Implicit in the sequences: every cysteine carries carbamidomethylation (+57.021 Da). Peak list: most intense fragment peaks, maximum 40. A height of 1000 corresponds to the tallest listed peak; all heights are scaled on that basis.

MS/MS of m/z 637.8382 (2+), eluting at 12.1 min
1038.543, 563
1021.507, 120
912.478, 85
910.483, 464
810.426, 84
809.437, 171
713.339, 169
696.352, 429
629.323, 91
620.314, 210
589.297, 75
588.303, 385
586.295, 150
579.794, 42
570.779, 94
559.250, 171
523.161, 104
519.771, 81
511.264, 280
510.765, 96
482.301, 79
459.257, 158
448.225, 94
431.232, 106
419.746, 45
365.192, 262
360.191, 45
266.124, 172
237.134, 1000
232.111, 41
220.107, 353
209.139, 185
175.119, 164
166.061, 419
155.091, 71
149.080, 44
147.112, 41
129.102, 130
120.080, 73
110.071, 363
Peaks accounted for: 175.119 = y1+ +R, 431.232 = y4+ +ANA, 696.352 = y6+ +HQ, 809.437 = y7+ +L, 910.483 = y8+ +T, 1038.543 = y9+ +Q, 519.771 = y9++, 588.303 = y10++ +H, 237.134 = b2+ +VH, 365.192 = b3+ +Q, 1021.507 = y9-NH3+, 510.765 = y9-H2O++, 511.264 = y9-NH3++, 579.794 = y10-NH3++, 448.225 = b4-H2O+, 209.139 = a2+, 629.323 = precursor-NH3++, 266.124 = internal-HQ, 110.071 = imm H
What it could be:
- VHQTLHQANAR: confident
Modifications: none
Theoretical neutral mass: 1273.6640 Da
Cleavages seen: 7 of 10
Protein: Cytoplasmic dynein 1 heavy chain 1 (DYNC1H1, Q14204)
Residues: 3150-3160
Taxon: Homo sapiens
Measured neutral mass: 1273.662 Da
Order not fixed by the main ion series: H6-Q7, A8-A10

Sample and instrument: The sample derives from Homo sapiens. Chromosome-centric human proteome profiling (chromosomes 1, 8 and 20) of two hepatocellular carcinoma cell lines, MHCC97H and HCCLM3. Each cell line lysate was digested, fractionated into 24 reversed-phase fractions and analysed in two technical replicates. Sample conditions: run type: fraction series; strain: MHCC97H; material: cells; health: hepatocellular carcinoma; method: Q Exactive, data-dependent LC-MS/MS. Ions fragmented via HCD.